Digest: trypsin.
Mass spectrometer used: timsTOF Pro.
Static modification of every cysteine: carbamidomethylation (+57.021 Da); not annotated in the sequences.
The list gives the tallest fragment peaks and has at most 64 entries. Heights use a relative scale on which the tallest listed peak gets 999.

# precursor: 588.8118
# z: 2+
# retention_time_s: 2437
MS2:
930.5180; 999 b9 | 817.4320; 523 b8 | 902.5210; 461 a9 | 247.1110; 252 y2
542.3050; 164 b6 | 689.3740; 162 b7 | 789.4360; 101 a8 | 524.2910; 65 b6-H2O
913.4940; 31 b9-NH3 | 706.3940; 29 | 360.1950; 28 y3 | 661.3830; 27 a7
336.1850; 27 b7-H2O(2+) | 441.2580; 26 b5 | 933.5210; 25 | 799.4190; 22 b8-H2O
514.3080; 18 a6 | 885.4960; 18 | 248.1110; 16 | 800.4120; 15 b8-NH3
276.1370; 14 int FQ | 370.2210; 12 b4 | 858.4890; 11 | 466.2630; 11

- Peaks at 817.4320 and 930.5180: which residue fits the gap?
  The gap equals 113.0860 and corresponds to leucine or isoleucine (L/I), which has a residue mass of 113.0841.

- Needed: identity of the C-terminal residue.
  Methionine, symbol M.

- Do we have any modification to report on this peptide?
  None to report.

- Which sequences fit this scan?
  RVGGATFQIPM (0.99)

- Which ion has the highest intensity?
  The m/z 930.5180 peak is b9, meaning the first 9 residues (RVGGATFQI), charge 1+.